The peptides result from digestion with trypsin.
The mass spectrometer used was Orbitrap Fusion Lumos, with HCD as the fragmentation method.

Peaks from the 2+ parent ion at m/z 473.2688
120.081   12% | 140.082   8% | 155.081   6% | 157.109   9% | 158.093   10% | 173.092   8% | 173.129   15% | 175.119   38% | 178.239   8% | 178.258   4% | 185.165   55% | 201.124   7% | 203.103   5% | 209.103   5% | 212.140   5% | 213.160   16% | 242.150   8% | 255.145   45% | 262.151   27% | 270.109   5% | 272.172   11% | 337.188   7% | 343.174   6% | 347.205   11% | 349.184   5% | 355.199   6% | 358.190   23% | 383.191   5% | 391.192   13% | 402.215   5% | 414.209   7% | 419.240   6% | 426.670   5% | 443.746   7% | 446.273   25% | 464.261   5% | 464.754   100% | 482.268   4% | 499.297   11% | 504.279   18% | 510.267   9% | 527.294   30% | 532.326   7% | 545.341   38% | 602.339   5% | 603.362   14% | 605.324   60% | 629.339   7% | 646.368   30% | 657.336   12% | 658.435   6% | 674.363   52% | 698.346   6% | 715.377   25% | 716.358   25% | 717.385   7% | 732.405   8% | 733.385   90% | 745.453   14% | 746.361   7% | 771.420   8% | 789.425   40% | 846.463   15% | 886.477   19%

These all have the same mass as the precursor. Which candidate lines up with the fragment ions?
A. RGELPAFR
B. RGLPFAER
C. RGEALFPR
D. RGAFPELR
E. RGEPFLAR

C; RGEALFPR.

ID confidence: 99%
Fragment annotation:
mz,ion
175.119,y1
272.172,y2
419.240,y3
532.326,y4
603.362,y5
732.405,y6
789.425,y7
343.174,b3
414.209,b4
527.294,b5
674.363,b6
771.420,b7
157.109,y1-H2O
158.093,y1-NH3
255.145,y2-NH3
402.215,y3-NH3
715.377,y6-NH3
358.190,y6-NH3^2
510.267,b5-NH3
657.336,b6-NH3
499.297,a5
646.368,a6
464.261,p-H2O^2
464.754,p-NH3^2
120.081,imm F